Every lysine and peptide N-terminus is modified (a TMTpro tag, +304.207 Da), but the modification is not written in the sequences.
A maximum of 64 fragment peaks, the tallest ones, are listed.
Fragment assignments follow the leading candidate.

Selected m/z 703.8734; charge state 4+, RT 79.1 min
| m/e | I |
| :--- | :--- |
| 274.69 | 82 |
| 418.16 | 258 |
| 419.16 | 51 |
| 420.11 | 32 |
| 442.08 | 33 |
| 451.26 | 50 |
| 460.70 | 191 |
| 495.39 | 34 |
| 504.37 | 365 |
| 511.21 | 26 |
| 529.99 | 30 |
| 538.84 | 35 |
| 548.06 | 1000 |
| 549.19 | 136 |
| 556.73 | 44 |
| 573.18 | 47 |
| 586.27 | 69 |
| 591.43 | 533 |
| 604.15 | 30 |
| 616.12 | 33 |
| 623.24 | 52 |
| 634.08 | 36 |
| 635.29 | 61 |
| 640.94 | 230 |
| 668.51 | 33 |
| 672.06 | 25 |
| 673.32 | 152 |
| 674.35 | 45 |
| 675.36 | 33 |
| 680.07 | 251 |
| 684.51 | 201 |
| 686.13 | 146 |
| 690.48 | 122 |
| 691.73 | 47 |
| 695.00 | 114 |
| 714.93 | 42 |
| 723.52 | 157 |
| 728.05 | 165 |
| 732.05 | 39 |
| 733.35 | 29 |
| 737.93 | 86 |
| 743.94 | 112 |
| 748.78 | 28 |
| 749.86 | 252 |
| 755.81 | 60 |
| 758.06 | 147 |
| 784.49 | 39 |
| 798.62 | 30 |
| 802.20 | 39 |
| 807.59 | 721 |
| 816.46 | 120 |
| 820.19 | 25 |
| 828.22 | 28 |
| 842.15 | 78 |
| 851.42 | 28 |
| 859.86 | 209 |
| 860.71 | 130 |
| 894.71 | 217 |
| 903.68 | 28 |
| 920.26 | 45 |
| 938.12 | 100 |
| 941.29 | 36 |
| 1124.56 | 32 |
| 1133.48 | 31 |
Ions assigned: y2++ 274.69, b1 418.16, b1 M+1 419.16, y1 451.26, y6++ 460.70, y7++ 504.37, y2 548.06, y2 M+1 549.19, b3 586.27, y9++ 591.43, y3 635.29, y10++ 640.94, b4 673.32, b4 M+1 674.35, b11++ 680.07, y11++ 684.51, b12++ 723.52, y12++ 728.05, b13-H2O++ 758.06, y13++ 784.49, b14-H2O++ 807.59, b14++ 816.46, b15++ 859.86, b17-H2O++ 938.12
First choice: LPASPSGSEDLSSVSSSPTSSPK
Certainty: 99%
Mods: only the fixed ones
Theoretical neutral mass: 2811.4635 Da
Mass error: +0.4 ppm
Intensity explained: 69%
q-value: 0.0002
Protein match: KAT8 regulatory NSL complex subunit 3 (KANSL3, Q9P2N6)
Residues: 520-542
Measured neutral mass: 2811.464 Da

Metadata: Sample species: Homo sapiens. The sample: strain: THP-1; material: cells, anti-FLAG immunoprecipitate; treatment: anti-FLAG pull-down; mixed bait: parental, FLAG-KANSL2, FLAG-KANSL3, FLAG-KAT8. The digestion used trypsin. Fragmentation: CID; instrument: Orbitrap Fusion Lumos. Fragments were measured at unit resolution, so match them within 0.5 m/z.